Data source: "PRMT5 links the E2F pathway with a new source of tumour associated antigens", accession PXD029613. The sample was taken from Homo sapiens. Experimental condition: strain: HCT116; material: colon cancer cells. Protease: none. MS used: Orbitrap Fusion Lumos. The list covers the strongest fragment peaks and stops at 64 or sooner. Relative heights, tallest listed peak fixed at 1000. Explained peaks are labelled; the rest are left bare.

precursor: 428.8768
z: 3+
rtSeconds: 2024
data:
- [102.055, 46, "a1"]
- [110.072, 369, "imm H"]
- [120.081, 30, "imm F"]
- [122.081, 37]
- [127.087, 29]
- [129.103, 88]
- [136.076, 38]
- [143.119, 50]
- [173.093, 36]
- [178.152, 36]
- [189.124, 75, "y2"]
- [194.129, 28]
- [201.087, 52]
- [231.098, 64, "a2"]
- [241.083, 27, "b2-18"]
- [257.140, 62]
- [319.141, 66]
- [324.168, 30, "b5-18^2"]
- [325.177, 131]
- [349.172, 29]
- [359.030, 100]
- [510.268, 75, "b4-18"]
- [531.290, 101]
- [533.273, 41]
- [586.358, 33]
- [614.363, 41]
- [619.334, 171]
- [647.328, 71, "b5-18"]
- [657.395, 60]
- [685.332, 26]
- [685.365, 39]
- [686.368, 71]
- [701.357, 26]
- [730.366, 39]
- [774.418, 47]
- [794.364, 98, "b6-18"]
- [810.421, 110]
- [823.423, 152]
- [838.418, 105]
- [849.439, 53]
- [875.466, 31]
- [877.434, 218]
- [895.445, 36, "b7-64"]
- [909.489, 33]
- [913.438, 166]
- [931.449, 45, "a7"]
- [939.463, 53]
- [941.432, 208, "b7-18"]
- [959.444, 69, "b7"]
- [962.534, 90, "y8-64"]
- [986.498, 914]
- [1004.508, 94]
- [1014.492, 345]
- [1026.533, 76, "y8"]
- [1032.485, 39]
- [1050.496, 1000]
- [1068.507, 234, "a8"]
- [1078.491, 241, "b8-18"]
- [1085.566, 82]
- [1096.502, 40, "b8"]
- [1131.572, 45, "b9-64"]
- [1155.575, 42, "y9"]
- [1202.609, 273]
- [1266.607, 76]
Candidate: EEIRHM(ox)FHVA
Confidence in the match: 0.99
Calculated mass: 1283.6081 Da | Intensity explained: 28% | Backbone bonds with an ion: 4 of 9 | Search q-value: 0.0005 | Protein: Acetyl-CoA carboxylase 1 (ACACA, Q13085) | Residues: 1728-1737 | Protein's organism: Homo sapiens